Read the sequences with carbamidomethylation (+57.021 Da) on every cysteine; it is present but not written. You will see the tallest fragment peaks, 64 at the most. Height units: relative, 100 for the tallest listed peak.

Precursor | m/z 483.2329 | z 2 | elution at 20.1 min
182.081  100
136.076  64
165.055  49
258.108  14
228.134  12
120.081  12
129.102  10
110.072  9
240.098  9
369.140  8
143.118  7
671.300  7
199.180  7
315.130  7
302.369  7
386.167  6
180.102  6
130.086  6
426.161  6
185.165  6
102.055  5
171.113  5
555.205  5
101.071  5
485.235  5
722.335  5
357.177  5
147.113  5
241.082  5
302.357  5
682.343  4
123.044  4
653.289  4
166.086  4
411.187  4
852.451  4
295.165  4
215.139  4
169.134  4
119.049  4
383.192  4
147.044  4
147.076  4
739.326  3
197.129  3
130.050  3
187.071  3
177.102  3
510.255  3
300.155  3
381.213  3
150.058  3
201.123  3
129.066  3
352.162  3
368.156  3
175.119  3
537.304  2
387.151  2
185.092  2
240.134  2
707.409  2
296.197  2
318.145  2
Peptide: VQEQEGLY (0.95)
Modified residues: none
Cleavages seen: 5 of 7
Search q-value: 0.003
Neutral mass: 964.451 Da
Specificity: one end was not made by the enzyme
Residues the ladder does not order: V1-Q2, E5-G6
Assigned peaks: {"182.08": "y1", "295.17": "y2", "228.13": "b2", "357.18": "b3", "485.24": "b4", "671.30": "b6", "653.29": "b6-H2O", "300.16": "internal-EGL", "315.13": "internal-QEG", "368.16": "internal-QEQ-H2O", "369.14": "internal-EQE-H2O", "386.17": "internal-QEQ", "387.15": "internal-EQE", "101.07": "immonium Q", "102.06": "immonium E", "136.08": "immonium Y"}

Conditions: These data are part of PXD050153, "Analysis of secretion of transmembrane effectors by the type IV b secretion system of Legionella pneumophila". Sampled organism(s): Legionella pneumophila. Digestion of the proteins employed trypsin. Recorded with HCD fragmentation (instrument: Q Exactive).